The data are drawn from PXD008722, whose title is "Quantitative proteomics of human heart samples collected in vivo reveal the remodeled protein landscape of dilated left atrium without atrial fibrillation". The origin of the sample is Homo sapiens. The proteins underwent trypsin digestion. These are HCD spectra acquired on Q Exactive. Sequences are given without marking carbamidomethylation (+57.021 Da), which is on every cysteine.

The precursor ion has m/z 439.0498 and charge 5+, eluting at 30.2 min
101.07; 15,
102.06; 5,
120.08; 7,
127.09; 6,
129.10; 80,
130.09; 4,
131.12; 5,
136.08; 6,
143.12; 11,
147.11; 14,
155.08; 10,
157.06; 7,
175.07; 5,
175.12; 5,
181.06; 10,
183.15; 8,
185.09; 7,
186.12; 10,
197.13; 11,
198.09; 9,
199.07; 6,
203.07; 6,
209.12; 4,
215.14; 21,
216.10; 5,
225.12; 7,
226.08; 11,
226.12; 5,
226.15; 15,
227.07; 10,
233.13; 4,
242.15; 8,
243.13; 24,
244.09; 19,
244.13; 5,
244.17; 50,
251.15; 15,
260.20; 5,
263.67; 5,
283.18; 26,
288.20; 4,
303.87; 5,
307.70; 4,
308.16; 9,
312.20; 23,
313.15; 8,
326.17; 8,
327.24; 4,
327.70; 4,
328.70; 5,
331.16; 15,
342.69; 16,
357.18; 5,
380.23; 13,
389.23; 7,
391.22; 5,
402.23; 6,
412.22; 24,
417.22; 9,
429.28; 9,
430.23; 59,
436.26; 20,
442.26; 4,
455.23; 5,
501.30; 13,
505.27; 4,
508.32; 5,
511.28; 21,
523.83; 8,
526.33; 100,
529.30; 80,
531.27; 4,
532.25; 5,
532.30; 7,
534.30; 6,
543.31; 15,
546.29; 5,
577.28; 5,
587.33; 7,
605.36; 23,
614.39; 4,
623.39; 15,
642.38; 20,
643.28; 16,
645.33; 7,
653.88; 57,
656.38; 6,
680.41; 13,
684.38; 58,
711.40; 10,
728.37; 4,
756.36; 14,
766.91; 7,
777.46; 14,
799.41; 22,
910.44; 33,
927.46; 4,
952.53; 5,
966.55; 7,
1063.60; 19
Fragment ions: y1 = 147.11, y2 = 244.17, y4 = 429.28, y5 = 526.33, y5 2+ = 263.67, y6 = 623.39, y6 2+ = 312.20, y7 = 680.41, y8 = 777.46, y8 2+ = 389.23, y10 2+ = 523.83, y11 2+ = 605.36, y12 2+ = 653.88, y12 3+ = 436.26, y13 2+ = 711.40, b2 = 203.07, b3 = 331.16, b4 = 430.23, b5 = 529.30, b6 = 642.38, y1-H2O = 129.10, y1-NH3 = 130.09, y2-H2O = 226.15, y14-NH3 2+ = 766.91, b3-H2O = 313.15, b4-H2O = 412.22, b5-H2O = 511.28, a2 = 175.07, a4 = 402.23, a5 = 501.30, a6 = 614.39, int PG-CO = 127.09, int PG = 155.08, int GK = 186.12, int QD-CO = 216.10, int IQ = 242.15, int QD = 244.09, int DK = 244.13, int PGK = 283.18, int KVV = 327.24, int IQD = 357.18, int PPGK = 380.23, int PYR = 417.22, int DKVV = 442.26, int DPYR = 532.25, int PGPPGK = 534.30, int PYRLPG = 684.38, immonium Q = 101.07, immonium Y = 136.08
Possible identities:
1. SDKVVIQDPYRLPGPPGKPK [0.99]
Modified residues: none
Molecular formula: C100H163N27O28
Theoretical neutral mass: 2190.2161 Da
Precursor error: -1.6 ppm
Matched intensity: 68%
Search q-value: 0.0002
Taxon: Homo sapiens
Neutral mass: 2190.213 Da